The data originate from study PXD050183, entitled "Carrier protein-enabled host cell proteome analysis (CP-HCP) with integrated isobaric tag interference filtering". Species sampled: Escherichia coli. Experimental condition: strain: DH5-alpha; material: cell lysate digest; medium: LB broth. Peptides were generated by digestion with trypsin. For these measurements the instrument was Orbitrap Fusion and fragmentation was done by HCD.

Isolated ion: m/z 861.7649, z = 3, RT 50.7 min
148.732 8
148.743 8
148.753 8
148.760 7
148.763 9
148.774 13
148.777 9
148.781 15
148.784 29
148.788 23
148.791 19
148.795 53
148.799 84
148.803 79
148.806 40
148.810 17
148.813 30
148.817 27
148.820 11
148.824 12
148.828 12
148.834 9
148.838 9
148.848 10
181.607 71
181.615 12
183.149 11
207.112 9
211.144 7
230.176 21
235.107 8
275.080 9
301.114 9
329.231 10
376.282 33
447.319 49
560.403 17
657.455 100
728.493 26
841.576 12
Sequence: YAGQDIVSNASC(cam)TTNC(cam)LAPLAK(tmt)
Confidence: 0.90
Modifications: carbamidomethylation on C12, carbamidomethylation on C16 and a TMT 6/10/11-plex tag on K22; Calculated monoisotopic mass: 2582.2672 Da; Precursor error: +2.2 ppm; Bond coverage: 7 of 21; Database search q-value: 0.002; From protein: Glyceraldehyde-3-phosphate dehydrogenase A (gapA, P0A9B4); Location: 139-160; Taxon: Escherichia coli; Observed mass: 2582.273 Da
Peak annotations: 207.112 a2+, 235.107 b2+, 329.231 y4++, 376.282 y1+, 447.319 y2+, 560.403 y3+, 657.455 y4+, 728.493 y5+, 841.576 y6+